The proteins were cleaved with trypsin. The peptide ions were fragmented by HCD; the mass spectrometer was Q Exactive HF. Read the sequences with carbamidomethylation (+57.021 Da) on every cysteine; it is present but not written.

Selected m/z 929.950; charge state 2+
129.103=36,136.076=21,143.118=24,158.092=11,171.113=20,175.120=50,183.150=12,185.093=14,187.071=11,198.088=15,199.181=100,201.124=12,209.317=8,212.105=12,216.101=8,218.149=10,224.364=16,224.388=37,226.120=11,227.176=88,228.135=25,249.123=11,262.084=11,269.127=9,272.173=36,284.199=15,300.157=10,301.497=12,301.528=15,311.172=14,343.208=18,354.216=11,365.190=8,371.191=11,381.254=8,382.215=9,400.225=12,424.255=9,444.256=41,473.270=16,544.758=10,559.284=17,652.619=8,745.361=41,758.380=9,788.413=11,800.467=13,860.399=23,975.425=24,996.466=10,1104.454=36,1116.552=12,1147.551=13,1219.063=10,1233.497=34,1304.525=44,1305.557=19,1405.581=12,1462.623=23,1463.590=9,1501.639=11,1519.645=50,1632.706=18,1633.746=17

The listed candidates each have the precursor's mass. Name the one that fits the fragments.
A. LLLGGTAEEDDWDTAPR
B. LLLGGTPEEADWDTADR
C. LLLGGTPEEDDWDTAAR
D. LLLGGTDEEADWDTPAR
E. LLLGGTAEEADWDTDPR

A, i.e. LLLGGTAEEDDWDTAPR.

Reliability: 99%
Fragment assignments:
  143.118 internal LG-CO
  158.092 y(1)-NH3
  171.113 internal LG
  175.120 y(1)
  199.181 a(2)
  227.176 b(2)
  228.135 internal LGG
  272.173 y(2)
  284.199 internal LLG
  343.208 y(3)
  444.256 y(4)
  559.284 y(5)
  745.361 y(6)
  860.399 y(7)
  975.425 y(8)
  1104.454 y(9)
  1233.497 y(10)
  1304.525 y(11)
  1405.581 y(12)
  1462.623 y(13)
  1501.639 y(14)-H2O
  1519.645 y(14)
  1632.706 y(15)